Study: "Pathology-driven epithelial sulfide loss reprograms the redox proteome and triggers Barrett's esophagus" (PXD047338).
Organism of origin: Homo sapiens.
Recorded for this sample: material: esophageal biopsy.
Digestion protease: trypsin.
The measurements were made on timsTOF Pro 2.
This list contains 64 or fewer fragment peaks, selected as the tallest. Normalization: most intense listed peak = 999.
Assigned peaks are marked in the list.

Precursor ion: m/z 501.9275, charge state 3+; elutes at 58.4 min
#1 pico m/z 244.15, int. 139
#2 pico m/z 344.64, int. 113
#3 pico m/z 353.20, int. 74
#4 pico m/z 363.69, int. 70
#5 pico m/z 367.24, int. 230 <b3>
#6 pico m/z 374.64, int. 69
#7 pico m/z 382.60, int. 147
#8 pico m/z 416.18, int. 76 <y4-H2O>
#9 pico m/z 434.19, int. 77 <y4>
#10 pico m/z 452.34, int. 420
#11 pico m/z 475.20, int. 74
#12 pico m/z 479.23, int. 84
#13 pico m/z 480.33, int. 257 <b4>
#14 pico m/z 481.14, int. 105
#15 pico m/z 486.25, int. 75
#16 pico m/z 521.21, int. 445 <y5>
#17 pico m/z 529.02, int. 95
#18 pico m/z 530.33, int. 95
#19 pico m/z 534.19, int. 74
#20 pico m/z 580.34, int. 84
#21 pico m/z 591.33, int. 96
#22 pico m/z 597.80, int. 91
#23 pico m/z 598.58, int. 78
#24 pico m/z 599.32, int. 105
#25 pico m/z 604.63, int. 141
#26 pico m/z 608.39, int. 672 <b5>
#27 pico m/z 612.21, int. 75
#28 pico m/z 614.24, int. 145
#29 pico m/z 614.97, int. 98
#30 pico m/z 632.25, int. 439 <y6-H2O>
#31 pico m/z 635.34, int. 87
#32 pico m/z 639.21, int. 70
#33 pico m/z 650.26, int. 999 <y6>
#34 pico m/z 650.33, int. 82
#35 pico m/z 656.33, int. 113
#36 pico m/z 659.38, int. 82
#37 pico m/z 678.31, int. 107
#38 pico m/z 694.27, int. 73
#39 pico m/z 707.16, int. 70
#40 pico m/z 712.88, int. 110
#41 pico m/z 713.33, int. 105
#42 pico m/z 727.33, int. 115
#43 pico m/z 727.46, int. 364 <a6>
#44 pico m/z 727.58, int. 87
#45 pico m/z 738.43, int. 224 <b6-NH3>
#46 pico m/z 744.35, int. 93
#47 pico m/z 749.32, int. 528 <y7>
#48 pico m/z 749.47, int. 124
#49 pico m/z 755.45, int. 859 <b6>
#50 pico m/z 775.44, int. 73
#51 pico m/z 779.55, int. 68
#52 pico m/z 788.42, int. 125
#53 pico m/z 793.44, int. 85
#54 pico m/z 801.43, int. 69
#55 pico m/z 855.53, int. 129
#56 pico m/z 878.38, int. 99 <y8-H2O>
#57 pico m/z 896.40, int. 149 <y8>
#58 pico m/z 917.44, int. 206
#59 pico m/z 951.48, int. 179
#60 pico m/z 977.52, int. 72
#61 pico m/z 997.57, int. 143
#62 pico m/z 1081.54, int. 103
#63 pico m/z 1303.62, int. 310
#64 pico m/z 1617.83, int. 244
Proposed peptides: {"RPIIQFVESGDDK": "99%"}
Modifications: none; Molecular formula: C66H106N18O22; Calculated monoisotopic mass: 1502.7729 Da; Share of listed intensity explained: 49%; Bond coverage: 7 of 12; Source protein: Tripartite motif-containing protein 29 (TRIM29, Q14134); Residues: 77-89; Organism: Homo sapiens; Neutral mass: 1502.761 Da